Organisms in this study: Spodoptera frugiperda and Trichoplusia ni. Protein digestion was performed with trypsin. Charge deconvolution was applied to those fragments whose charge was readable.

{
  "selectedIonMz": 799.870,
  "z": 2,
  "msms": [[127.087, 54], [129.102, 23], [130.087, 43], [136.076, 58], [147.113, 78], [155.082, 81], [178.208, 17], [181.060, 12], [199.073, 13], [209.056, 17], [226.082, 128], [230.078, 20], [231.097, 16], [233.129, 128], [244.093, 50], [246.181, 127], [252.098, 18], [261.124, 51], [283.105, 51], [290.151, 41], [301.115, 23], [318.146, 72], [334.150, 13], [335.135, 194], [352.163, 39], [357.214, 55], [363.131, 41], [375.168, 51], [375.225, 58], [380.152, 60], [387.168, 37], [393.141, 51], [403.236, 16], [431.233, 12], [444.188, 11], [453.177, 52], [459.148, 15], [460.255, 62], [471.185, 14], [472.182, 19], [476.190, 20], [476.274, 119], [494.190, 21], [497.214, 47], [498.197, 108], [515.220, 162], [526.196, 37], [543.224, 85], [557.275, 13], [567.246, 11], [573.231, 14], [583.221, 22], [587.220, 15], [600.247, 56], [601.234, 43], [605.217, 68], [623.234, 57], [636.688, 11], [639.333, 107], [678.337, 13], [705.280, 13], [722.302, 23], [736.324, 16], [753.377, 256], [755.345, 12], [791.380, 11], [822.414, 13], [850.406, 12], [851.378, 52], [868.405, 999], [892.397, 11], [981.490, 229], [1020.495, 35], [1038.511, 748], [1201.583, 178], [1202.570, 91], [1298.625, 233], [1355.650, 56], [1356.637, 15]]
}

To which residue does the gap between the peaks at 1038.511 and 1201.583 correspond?
The gap comes to 163.072. The residue that fits is tyrosine (Y), residue mass 163.063.

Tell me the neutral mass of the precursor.
M = (m/z − 1.00728) × 2 = 1597.725 Da.

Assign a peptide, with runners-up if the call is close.
ENGPYGIN(deam)NYTEVK, 95%

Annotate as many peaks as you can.
int. GP-CO = 127.087; y1-H2O = 129.102; y1-NH3 = 130.087; imm(Y) = 136.076; y1 = 147.113; int. GP = 155.082; b2-H2O = 226.082; int. N(deam)N = 230.078; int. TE = 231.097; int. PY-CO = 233.129; b2 = 244.093; y2 = 246.181; int. PY = 261.124; b3-H2O = 283.105; b3 = 301.115; int. GPY = 318.146; y3-H2O = 357.214; int. GPYG = 375.168; y3 = 375.225; b4-H2O = 380.152; int. N(deam)NY = 393.141; int. PYGI = 431.233; y4 = 476.274; int. N(deam)NYT = 494.190; b5-H2O = 543.224; b6-H2O = 600.247; b6-NH3 = 601.234; y5 = 639.333; y12++ = 678.337; y6 = 753.377; y7-NH3 = 851.378; y7 = 868.405; y8 = 981.490; y9-H2O = 1020.495; y9 = 1038.511; y10 = 1201.583; y11 = 1298.625; y12 = 1355.650

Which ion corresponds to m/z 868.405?
The ion at m/z 868.405 is y7, corresponding to the last 7 residues (NNYTEVK), charge 1+.

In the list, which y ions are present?
y1, y2, y3, y4, y5, y6, y7, y8, y9, y10, y11 and y12.

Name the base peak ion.
The signal at m/z 868.405 corresponds to y7, namely the last 7 residues (NNYTEVK), charge 1+.

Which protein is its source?
Aldehyde dehydrogenase, mitochondrial (LOC118273932, A0A2H1VQY3, Spodoptera frugiperda), residues 485 to 498 (shared; other genes: 1).